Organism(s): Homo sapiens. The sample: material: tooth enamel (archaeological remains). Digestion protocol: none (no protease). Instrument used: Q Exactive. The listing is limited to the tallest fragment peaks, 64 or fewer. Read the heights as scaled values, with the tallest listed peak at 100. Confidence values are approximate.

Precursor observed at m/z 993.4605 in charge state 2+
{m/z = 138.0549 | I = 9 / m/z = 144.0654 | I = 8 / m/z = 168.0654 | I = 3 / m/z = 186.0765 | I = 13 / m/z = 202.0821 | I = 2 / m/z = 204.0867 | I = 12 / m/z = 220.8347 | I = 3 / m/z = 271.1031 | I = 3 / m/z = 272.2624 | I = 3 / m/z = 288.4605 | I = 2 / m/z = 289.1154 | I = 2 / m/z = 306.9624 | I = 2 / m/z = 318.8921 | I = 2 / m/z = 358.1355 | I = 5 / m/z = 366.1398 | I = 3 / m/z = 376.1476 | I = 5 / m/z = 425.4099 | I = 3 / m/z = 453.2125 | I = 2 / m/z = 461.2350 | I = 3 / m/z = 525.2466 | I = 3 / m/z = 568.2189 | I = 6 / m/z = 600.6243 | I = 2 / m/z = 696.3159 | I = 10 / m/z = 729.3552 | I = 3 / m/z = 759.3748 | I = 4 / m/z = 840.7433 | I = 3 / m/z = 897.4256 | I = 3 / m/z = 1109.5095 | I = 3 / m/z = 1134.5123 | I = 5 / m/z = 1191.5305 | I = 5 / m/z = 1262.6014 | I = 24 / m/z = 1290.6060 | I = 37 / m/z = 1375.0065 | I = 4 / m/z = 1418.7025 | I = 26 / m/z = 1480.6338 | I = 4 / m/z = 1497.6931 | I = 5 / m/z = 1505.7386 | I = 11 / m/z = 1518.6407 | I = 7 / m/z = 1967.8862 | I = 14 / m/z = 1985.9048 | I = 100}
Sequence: SSGGSIGGRGSSSGGVKSSGGSSS (prob. 90%)
Mass error: +0.9 ppm
Share of listed intensity explained: 63%
Bonds covered: 10 of 23
Source protein: Keratin, type II cytoskeletal 1 (KRT1, P04264)
Position in protein: 608-631
Fragment ions:
1985.9048: parent
1290.6060: b16
1418.7025: b17
1505.7386: b18
696.3159: y8
568.2189: y7
358.1355: b5-H2O
1497.6931: y18
1191.5305: b15
376.1476: b5
1134.5123: b14
759.3748: b9
897.4256: b22++
271.1031: b4-H2O
202.0821: SGG internal
289.1154: b4